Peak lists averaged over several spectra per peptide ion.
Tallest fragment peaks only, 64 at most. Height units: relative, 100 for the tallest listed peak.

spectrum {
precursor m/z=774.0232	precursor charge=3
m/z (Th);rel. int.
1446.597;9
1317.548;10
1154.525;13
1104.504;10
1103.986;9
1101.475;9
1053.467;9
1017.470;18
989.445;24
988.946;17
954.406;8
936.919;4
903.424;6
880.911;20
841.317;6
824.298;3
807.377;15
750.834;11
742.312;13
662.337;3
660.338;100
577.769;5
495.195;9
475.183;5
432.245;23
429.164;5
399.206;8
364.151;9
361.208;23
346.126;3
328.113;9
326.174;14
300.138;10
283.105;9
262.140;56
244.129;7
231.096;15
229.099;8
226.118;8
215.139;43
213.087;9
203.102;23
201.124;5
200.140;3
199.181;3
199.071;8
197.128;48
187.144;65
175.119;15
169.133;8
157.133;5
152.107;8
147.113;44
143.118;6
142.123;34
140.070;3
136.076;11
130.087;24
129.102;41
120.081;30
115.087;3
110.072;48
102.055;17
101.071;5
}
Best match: ITESEFLW(diox)QHNQDPMAVDK
How sure: near certain, 99%
Next best: n/a
Formula: C101H150N26O35S
Share of listed intensity explained: 82%
Organism: Escherichia coli
Residues whose order the peaks leave open: S4-E5, W8-Q9, Q12-D13, P14-M15
Assigned peaks:
101.071 → immonium Q
102.055 → immonium E
110.072 → immonium H
120.081 → immonium F
129.102 → y1-H2O
130.087 → y1-NH3
147.113 → y1
187.144 → a2
197.128 → b2-H2O
203.102 → TE-CO internal
213.087 → DP internal
215.139 → b2
229.099 → PM internal
231.096 → TE internal
244.129 → y2-H2O
262.140 → y2
300.138 → PMA internal
326.174 → b3-H2O
328.113 → ESE-H2O internal
346.126 → ESE internal
361.208 → y3
364.151 → SEF internal
399.206 → PMAV internal
432.245 → y4
495.195 → HNQD internal
577.769 → y10++
660.338 → y6
742.312 → y12-NH3++
750.834 → y12++
807.377 → y13++
880.911 → y14++
903.424 → y8
936.919 → y15-NH3++
988.946 → y16++
989.445 → y16++ isotope
1017.470 → y9
1053.467 → y17++
1103.986 → y18++
1104.504 → y18++ isotope
1154.525 → y10

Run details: The sample comes from Escherichia coli. Fragmentation used: HCD.